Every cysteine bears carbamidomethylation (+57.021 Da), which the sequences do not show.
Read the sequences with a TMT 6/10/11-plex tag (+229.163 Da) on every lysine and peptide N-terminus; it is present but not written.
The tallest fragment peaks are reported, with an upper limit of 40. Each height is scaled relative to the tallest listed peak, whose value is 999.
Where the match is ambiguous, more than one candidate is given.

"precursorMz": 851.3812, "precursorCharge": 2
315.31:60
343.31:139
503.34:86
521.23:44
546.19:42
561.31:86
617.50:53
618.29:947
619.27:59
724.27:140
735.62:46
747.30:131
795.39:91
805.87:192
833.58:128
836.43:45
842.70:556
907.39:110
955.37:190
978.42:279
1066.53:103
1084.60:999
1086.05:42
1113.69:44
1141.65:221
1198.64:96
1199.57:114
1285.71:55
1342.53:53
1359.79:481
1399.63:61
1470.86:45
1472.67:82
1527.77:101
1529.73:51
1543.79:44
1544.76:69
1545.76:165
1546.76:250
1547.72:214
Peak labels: y6 = 561.31, y7 = 724.27, y8 = 795.39, y9 = 955.37, y10 = 1084.60, y11 = 1199.57, y12 = 1359.79, b1 = 343.31, b2 = 503.34, b3 = 618.29, b4 = 747.30, b5 = 907.39, b6 = 978.42, b7 = 1141.65, b8 = 1198.64, b9 = 1285.71, b10 = 1399.63, b11 = 1470.86, b12 = 1527.77, y10-H2O = 1066.53, y12-NH3 = 1342.53, a1 = 315.31, a7 = 1113.69, p-H2O++ = 842.70, b3 isotope = 619.27
Top candidate: ICDECAYGSNAGR 0.99
Monoisotopic mass: 1700.7449 Da; Bonds covered: 12 of 12; Protein match: Pre-mRNA-splicing factor ini1 (PAPYR_6132, A0ABQ8UFX3); Location: 118-130; Organism: Paratrimastix pyriformis; Order taken from the database: none

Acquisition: Sample origin: Paratrimastix pyriformis. Sample details: material: cells; tmt channels: differential centrifugation subcellular fractions (LOPIT). Protease used: trypsin. Spectra were acquired by CID fragmentation; the instrument was Orbitrap Fusion. The fragment scans are low resolution (about ±0.5 m/z).